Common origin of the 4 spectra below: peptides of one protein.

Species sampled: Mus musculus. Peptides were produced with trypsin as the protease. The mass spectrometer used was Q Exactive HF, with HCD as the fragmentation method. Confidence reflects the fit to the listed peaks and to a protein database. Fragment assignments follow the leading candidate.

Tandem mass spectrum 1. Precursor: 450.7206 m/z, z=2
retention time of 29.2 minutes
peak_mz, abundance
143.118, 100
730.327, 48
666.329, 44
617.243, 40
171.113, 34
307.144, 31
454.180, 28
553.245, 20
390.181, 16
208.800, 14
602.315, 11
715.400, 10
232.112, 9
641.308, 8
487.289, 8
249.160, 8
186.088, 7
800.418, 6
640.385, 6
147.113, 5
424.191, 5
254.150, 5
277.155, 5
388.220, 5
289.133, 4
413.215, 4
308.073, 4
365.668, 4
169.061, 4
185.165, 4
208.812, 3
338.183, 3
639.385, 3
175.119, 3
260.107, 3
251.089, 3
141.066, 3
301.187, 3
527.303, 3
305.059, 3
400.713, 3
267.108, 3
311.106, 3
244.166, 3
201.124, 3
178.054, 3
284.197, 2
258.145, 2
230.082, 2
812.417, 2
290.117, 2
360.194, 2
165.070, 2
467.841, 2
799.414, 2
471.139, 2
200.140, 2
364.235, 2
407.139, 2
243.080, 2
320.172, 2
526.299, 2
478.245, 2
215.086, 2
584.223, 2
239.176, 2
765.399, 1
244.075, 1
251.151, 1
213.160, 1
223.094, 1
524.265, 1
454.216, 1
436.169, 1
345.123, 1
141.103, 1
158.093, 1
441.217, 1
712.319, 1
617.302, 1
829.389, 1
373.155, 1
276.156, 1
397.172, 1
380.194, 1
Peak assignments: 147.113 [y1+ +K], 307.144 [y2+ +C[Carbamidomethyl]], 454.180 [y3+ +M[Oxidation]], 617.243 [y4+ +Y], 730.327 [y5+ +L], 365.668 [y5++], 829.389 [y6+ +V], 171.113 [b2+ +AV], 284.197 [b3+ +L], 289.133 [y2-H2O+], 290.117 [y2-NH3+], 390.181 [y3-CH4SO+], 436.169 [y3-H2O+], 553.245 [y4-CH4SO+], 666.329 [y5-CH4SO+], 765.399 [y6-CH4SO+], 143.118 [a2+], 185.165 [int. VL-CO], 213.160 [int. VL], 249.160 [int. LY-CO], 277.155 [int. LY], 308.073 [int. M[Oxidation]C[Carbamidomethyl]], 311.106 [int. YM[Oxidation]], 424.191 [int. LYM[Oxidation]], 471.139 [int. YM[Oxidation]C[Carbamidomethyl]], 584.223 [int. LYM[Oxidation]C[Carbamidomethyl]]
Best match: AVLYM[Oxidation]C[Carbamidomethyl]K [0.99]
Apparently also in the isolation window: VC[Carbamidomethyl]LLHEK (2+, m/z 449.75): 260.107 [b2+], 276.156 [y2+], 413.215 [y3+], 526.299 [y4+], 639.385 [y5+], 799.414 [y6+]

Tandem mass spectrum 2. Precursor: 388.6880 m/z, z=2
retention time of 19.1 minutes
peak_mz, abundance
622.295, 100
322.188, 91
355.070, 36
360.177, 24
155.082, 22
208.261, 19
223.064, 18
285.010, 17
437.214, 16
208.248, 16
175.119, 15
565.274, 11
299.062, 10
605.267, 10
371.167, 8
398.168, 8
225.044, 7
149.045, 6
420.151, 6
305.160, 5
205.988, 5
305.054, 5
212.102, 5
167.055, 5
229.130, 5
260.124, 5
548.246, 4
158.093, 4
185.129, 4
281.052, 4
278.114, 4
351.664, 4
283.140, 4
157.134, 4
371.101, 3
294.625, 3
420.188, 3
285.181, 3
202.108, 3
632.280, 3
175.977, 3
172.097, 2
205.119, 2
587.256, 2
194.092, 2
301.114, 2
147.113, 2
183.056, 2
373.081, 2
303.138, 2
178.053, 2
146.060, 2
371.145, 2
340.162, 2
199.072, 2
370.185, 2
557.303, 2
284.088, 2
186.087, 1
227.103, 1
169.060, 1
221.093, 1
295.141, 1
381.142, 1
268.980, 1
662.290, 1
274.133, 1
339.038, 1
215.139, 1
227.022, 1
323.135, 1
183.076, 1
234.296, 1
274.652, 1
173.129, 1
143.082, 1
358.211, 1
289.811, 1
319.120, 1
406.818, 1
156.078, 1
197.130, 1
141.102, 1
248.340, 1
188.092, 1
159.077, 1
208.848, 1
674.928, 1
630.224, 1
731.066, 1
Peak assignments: 175.119 [y1+ +R], 322.188 [y2+ +F], 437.214 [y3+ +D], 565.274 [y4+ +Q], 283.140 [y4++], 622.295 [y5+ +G], 360.177 [y6++ +P], 155.082 [b2+ +GP], 212.102 [b3+ +G], 340.162 [b4+ +Q], 158.093 [y1-NH3+], 305.160 [y2-NH3+], 420.188 [y3-NH3+], 548.246 [y4-NH3+], 274.133 [y4-H2O++], 605.267 [y5-NH3+], 303.138 [y5-NH3++], 351.664 [y6-NH3++], 194.092 [b3-H2O+], 323.135 [b4-NH3+], 186.087 [int. GQ], 301.114 [int. GQD], 398.168 [int. PGQD]
Best match: GPGQDFR [0.99]

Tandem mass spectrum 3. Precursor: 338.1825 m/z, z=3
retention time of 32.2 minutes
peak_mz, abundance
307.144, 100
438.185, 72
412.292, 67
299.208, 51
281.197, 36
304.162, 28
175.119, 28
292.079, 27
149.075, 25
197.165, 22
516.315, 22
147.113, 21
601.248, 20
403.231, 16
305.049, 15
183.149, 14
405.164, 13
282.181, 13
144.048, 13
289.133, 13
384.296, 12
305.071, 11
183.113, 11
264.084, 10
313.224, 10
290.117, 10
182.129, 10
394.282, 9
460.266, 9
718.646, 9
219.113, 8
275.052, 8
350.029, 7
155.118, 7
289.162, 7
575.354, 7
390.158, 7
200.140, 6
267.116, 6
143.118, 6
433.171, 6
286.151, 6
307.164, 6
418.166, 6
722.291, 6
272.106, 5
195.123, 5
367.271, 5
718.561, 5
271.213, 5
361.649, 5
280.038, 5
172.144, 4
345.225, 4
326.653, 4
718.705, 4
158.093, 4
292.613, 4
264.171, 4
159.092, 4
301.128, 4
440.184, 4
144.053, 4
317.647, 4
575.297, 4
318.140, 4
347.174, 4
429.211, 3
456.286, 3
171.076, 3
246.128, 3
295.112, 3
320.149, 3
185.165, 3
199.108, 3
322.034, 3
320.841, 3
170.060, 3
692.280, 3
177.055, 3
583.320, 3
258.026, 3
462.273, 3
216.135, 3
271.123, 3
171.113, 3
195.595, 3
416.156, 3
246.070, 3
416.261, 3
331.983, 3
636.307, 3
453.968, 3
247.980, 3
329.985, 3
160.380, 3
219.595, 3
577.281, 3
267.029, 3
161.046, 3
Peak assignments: 147.113 [y1+ +K], 307.144 [y2+ +C[Carbamidomethyl]], 438.185 [y3+ +M], 219.595 [y3++], 601.248 [y4+ +Y], 301.128 [y4++], 200.140 [b2+ +KA], 299.208 [b3+ +V], 412.292 [b4+ +L], 575.354 [b5+ +Y], 289.133 [y2-H2O+], 290.117 [y2-NH3+], 292.613 [y4-NH3++], 182.129 [b2-H2O+], 183.113 [b2-NH3+], 281.197 [b3-H2O+], 282.181 [b3-NH3+], 394.282 [b4-H2O+], 172.144 [a2+], 271.213 [a3+], 384.296 [a4+], 143.118 [int. AV-CO], 171.113 [int. AV], 264.084 [int. MC[Carbamidomethyl]-CO], 267.116 [int. YM-CO], 292.079 [int. MC[Carbamidomethyl]], 295.112 [int. YM]
Best match: KAVLYMC[Carbamidomethyl]K [0.99]

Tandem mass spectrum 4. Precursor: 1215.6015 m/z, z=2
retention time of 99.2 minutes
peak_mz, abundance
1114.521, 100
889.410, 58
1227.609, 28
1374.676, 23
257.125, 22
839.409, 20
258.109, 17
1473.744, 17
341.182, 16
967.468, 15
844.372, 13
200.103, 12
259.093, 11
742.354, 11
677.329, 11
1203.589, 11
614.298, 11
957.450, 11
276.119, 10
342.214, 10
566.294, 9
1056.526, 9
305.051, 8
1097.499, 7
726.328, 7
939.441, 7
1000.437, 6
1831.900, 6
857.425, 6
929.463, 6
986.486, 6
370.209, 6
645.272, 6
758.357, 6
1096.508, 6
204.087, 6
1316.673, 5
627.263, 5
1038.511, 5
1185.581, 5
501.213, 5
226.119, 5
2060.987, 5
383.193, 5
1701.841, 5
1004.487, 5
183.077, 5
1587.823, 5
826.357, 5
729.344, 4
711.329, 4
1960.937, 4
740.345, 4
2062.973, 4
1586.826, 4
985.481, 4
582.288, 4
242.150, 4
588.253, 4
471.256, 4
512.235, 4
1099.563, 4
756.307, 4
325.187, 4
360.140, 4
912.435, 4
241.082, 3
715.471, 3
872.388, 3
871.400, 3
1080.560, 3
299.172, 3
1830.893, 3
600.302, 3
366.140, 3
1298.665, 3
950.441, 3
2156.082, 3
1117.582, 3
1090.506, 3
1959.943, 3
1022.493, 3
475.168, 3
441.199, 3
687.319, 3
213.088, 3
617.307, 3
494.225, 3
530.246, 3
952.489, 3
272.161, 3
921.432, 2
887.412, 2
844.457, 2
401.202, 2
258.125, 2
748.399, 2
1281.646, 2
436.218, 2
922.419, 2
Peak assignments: 276.119 [y2+ +QE], 677.329 [y5+ +KC[Carbamidomethyl]I], 889.410 [y7+ +PD], 1114.521 [y9+ +PQ], 1227.609 [y10+ +L], 1374.676 [y11+ +F], 1473.744 [y12+ +V], 1586.826 [y13+ +I], 1701.841 [y14+ +D], 1830.893 [y15+ +E], 1959.943 [y16+ +E], 2060.987 [y17+ +T], 200.103 [b2+ +AQ], 257.125 [b3+ +G], 370.209 [b4+ +L], 471.256 [b5+ +T], 600.302 [b6+ +E], 729.344 [b7+ +E], 844.372 [b8+ +D], 957.450 [b9+ +I], 1056.526 [b10+ +V], 1203.589 [b11+ +F], 1316.673 [b12+ +L], 258.109 [y2-H2O+], 259.093 [y2-NH3+], 871.400 [y7-H2O+], 872.388 [y7-NH3+], 1000.437 [y8-NH3+], 1096.508 [y9-H2O+], 1097.499 [y9-NH3+], 1022.493 [y17-NH3++], 183.077 [b2-NH3+], 582.288 [b6-H2O+], 711.329 [b7-H2O+], 826.357 [b8-H2O+], 939.441 [b9-H2O+], 1038.511 [b10-H2O+], 1185.581 [b11-H2O+], 1298.665 [b12-H2O+], 342.214 [a4+], 929.463 [a9+], 213.088 [int. PD], 226.119 [int. PQ], 242.150 [int. IQ], 272.161 [int. GLT], 299.172 [int. QGL], 341.182 [int. PDK], 360.140 [int. TEE], 401.202 [int. GLTE], 475.168 [int. TEED], 501.213 [int. PDKC[Carbamidomethyl]], 566.294 [int. PQPDK], 614.298 [int. PDKC[Carbamidomethyl]I], 726.328 [int. PQPDKC[Carbamidomethyl]], 742.354 [int. PDKC[Carbamidomethyl]IQ], 1587.823 [y13+ 13C], 1831.900 [y15+ 13C], 1960.937 [y16+ 13C]
Best match: AQGLTEEDIVFLPQPDKC[Carbamidomethyl]IQE [0.99]

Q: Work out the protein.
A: Prostaglandin-H2 D-isomerase (Ptgds, O09114).

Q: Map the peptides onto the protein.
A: KAVLYMCK (59-66), AVLYMCK (60-66), GPGQDFR (138-144), AQGLTEEDIVFLPQPDKCIQE (169-189).

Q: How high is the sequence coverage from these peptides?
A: That is 36 of 189 residues, so 19%.